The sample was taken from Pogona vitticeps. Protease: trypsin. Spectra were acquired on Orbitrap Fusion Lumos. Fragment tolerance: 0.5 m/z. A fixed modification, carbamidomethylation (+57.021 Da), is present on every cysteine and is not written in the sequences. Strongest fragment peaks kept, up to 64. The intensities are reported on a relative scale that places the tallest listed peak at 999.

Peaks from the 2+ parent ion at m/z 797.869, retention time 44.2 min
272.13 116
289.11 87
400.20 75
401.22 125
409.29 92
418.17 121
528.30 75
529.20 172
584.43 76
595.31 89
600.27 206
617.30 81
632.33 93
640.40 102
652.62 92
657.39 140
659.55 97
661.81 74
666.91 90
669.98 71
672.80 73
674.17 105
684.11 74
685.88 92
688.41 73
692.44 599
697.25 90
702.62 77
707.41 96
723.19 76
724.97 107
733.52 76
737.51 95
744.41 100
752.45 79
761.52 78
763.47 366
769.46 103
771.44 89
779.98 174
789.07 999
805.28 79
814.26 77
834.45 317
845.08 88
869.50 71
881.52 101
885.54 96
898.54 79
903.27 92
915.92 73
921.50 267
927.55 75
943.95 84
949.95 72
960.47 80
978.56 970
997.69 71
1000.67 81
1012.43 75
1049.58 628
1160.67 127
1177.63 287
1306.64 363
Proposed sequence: QCEQAGSAAPSVFSR
Match confidence: high, 99%
Modifications: only the fixed ones; Elemental formula: C65H103N21O24S; Explained intensity: 68%; Bonds covered: 10 of 14; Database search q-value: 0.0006; From protein: Musculoskeletal embryonic nuclear protein 1 (LOC110080623, A0ABM5FKC3); Residues: 360-374; Species: Pogona vitticeps; Precursor neutral mass: 1593.723 Da; Residues whose order the peaks leave open: Q1-C2, S11-V12, F13-R15
Peak assignments: 789.07 precursor-H2O 2+; 978.56 y10; 1049.58 y11; 692.44 y6; 763.47 y7; 1306.64 y13; 834.45 y8; 1177.63 y12; 921.50 y9; 600.27 b5-NH3; 529.20 b4-NH3; 657.39 b6-NH3; 1160.67 y12-NH3; 401.22 b3-NH3; 418.17 b3; 272.13 b2-NH3; 724.97 y14-H2O 2+; 674.17 b6; 903.27 b9; 409.29 y3; 595.31 y5; 289.11 b2; 617.30 b5; 761.52 b7; 814.26 b8-H2O; 528.30 b4-H2O; 400.20 b3-H2O